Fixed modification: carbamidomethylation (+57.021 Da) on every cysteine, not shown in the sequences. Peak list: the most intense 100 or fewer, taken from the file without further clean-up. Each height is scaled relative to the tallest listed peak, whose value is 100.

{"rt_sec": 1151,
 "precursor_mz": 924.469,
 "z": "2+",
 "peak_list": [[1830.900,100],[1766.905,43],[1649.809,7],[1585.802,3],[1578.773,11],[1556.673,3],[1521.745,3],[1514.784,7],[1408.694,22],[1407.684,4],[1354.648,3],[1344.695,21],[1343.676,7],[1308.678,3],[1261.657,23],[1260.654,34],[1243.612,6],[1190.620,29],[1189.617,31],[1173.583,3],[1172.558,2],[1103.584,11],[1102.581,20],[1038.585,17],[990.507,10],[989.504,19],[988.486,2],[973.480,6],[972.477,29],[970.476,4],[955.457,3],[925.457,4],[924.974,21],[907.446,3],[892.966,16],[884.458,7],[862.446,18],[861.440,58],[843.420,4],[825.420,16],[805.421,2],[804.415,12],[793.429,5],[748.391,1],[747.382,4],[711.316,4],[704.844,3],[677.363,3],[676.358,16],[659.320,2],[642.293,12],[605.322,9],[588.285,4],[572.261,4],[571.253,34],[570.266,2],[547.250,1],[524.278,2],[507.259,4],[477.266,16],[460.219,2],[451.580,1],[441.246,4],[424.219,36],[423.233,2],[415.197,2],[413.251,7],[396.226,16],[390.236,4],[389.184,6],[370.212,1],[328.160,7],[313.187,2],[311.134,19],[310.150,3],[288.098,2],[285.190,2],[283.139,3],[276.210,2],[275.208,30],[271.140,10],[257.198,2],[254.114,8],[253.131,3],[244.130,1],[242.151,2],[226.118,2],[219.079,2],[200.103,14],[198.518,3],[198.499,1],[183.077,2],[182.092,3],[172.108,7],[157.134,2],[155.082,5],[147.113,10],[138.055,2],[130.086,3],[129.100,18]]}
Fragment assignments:
147.113,y1+ +K
275.208,y2+ +K
390.236,y3+ +D
477.266,y4+ +S
605.322,y5+ +Q
676.358,y6+ +A
804.415,y8+ +GA
861.440,y9+ +G
989.504,y10+ +Q
1102.581,y11+ +L
1189.617,y12+ +S
1260.654,y13+ +A
1407.684,y14+ +M(+15.99)
200.103,b2+ +QA
271.140,b3+ +A
328.160,b4+ +G
441.246,b5+ +L
588.285,b6+ +M(+15.99)
659.320,b7+ +A
1172.558,b13+
1243.612,b14+ +A
130.086,y1-NH3+
257.198,y2-H2O+
843.420,y9-H2O+
972.477,y10-NH3+
182.092,b2-H2O+
183.077,b2-NH3+
253.131,b3-H2O+
254.114,b3-NH3+
310.150,b4-H2O+
311.134,b4-NH3+
423.233,b5-H2O+
424.219,b5-NH3+
570.266,b6-H2O+
571.253,b6-NH3+
642.293,b7-NH3+
970.476,b10-NH3+
1354.648,b15-NH3+
1556.673,b17-NH3+
172.108,a2+
413.251,a5+
219.079,internal M(+15.99)A
242.151,internal LQ
244.130,internal DK
313.187,internal AAGL
389.184,internal AGLM(+15.99)
276.210,y2+ 13C
572.261,b6-NH3+ 13C
677.363,y6+ 13C
805.421,y8+ 13C
862.446,y9+ 13C
973.480,y10-NH3+ 13C
990.507,y10+ 13C
1103.584,y11+ 13C
1190.620,y12+ 13C
1261.657,y13+ 13C
Interpretation: QAAGLM(+15.99)ASLQGGAAQSDKK
Probability correct: 99%
Next best: none found
Modifications: oxidation on M6 | Calculated monoisotopic mass: 1846.9207 Da | Intensity explained: 60% | Cleavages seen: 16 of 18 | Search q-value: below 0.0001 | Protein match: PHO88 protein (SMACR_08796, A0A8S8ZDN2) | Precursor neutral mass: 1846.923 Da | Residues the ladder does not order: Q1-A2, G12-A13

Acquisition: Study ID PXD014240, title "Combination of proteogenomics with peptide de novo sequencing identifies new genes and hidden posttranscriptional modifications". Sample organism: Sordaria macrospora. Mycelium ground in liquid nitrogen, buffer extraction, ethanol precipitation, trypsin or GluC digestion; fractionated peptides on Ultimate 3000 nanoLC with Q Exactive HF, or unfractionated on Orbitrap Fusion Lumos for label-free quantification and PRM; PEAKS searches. Conditions of this sample: strain: R19027 (wild type); genotype: wild type; genome: PRJNA391581; material: mycelium; time: 7 days; medium: BMM liquid medium; method: trypsin digestion, pH 8. For digestion, trypsin was used.